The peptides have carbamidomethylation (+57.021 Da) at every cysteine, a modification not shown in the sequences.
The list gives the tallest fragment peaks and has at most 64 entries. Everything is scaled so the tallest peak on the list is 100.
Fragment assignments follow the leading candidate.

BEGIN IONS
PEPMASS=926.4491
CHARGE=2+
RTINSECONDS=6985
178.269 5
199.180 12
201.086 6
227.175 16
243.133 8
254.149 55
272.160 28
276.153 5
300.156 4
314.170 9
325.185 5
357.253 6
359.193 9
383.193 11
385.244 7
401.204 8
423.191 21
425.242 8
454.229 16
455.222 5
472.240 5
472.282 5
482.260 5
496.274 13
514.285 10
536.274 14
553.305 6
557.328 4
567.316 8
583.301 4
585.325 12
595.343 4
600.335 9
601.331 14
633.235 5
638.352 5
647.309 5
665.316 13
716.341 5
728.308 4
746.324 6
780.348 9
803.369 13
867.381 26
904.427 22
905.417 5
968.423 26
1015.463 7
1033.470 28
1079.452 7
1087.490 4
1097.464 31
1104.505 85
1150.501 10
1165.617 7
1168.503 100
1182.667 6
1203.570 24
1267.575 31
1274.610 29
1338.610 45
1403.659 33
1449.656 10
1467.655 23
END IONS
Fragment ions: 276.15: y2 +EK, 423.19: y3 +M(ox), 536.27: y4 +L, 665.32: y5 +E, 780.35: y6 +D, 867.38: y7 +S, 968.42: y8 +T, 1097.46: y9 +E, 1168.50: y10 +A, 1267.58: y11 +V, 1338.61: y12 +A, 1467.66: y13 +E, 272.16: b3 +ASL, 385.24: b4 +I, 514.29: b5 +E, 585.33: b6 +A, 359.19: y3-CH4SO, 647.31: y5-H2O, 716.34: y6-CH4SO, 904.43: y8-CH4SO, 1033.47: y9-CH4SO, 1079.45: y9-H2O, 1104.51: y10-CH4SO, 1150.50: y10-H2O, 1203.57: y11-CH4SO, 1274.61: y12-CH4SO, 1403.66: y13-CH4SO, 1449.66: y13-H2O, 254.15: b3-H2O, 496.27: b5-H2O, 567.32: b6-H2O, 557.33: a6, 199.18: internal LI-CO, 201.09: internal EA, 227.18: internal LI, 243.13: internal IE, 300.16: internal EAV, 314.17: internal IEA, 401.20: internal VAET
Peptide candidates:
* ASLIEAVAETSDELM(ox)EK (confidence 99%)
Mods: oxidation on M15; Precursor neutral mass: 1850.884 Da

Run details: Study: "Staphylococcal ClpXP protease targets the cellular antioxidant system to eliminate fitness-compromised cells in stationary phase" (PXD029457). The sample comes from Staphylococcus aureus. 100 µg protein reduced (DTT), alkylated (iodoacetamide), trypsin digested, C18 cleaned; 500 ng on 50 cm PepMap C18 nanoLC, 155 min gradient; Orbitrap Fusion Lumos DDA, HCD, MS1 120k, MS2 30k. Protease for the digest: trypsin. MS instrument: Orbitrap Fusion Lumos.